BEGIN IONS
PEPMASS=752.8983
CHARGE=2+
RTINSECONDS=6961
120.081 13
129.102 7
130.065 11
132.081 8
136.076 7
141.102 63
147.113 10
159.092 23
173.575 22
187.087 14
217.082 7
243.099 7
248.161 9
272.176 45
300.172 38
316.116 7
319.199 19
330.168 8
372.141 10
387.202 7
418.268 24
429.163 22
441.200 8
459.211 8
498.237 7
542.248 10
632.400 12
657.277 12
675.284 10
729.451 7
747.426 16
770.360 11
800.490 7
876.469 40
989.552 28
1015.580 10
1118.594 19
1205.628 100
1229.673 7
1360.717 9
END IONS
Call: IWSEIEDTIVATK
Certainty: 0.99
Competing matches: n/a
Error: -0.0 ppm | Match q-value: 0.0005 | From protein: Uncharacterized protein (A0ABJ3HPG1) | Position in protein: 40-52 | Organism: Mus musculus | Observed mass: 1503.782 Da | Cleavage: one end was not made by the enzyme | Residues whose order the peaks leave open: I1-W2, T8-I9
Assignments:
147.113,y1 +K
248.161,y2 +T
319.199,y3 +A
418.268,y4 +V
632.400,y6 +TI
747.426,y7 +D
876.469,y8 +E
989.552,y9 +I
1118.594,y10 +E
1205.628,y11 +S
300.172,b2 +IW
387.202,b3 +S
129.102,y1-H2O
498.237,b4-H2O
272.176,a2
217.082,SE internal
330.168,SEI internal
459.211,SEIE internal
159.092,immonium W

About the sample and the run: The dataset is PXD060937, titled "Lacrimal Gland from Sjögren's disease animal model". Derived from Mus musculus. Sample conditions: material: lacrimal gland; strain: BALB/c; health: healthy control; time: 38 weeks of age; extract: urea lysate, S-Trap tryptic digest. The enzyme used for digestion was trypsin. Precursors were fragmented using HCD; instrument: Orbitrap Fusion ETD.